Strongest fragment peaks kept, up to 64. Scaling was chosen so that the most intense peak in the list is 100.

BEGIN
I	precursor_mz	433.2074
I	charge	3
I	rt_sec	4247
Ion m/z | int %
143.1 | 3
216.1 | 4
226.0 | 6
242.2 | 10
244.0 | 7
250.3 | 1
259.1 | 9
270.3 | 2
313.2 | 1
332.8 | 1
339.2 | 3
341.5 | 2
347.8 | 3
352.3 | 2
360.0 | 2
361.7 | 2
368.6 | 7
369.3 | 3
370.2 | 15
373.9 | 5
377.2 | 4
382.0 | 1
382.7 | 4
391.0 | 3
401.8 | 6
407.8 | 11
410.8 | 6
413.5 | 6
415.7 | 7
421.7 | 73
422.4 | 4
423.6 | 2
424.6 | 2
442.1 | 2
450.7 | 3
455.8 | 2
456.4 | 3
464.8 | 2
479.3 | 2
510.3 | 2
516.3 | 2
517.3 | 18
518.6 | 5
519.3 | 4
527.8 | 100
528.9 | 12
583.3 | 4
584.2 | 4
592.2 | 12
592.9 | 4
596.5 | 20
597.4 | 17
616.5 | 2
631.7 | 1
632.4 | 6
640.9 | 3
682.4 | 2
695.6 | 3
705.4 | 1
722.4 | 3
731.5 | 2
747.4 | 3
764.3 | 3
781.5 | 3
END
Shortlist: {"NEWHDVFGTGK[Label:13C(6)15N(2)]": "confident, 99%"}
Modified residues: a heavy SILAC label on K11; Monoisotopic mass: 1296.5978 Da; Error: +1.9 ppm; Explained intensity: 37%; Source protein: S-ribosylhomocysteine lyase (luxS, A6QIX8); Position in protein: 146-156; Residues whose order the peaks leave open: W3-H4, D5-V6, G8-K11
Fragment ions: a2 = 216.1, b2 = 244.0, y5^2 = 259.1, y4 = 370.2, b7^2 = 464.8, y5 = 517.3, y9^2 = 527.8, y10^2 = 592.2, y7 = 731.5, b6 = 781.5

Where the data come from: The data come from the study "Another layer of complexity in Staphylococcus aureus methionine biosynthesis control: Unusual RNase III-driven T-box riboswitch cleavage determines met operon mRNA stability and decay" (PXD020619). Organism of origin: Staphylococcus aureus subsp. aureus str. Newman. Digestion: trypsin. These are CID spectra. Fragment m/z values are accurate only to about 0.5.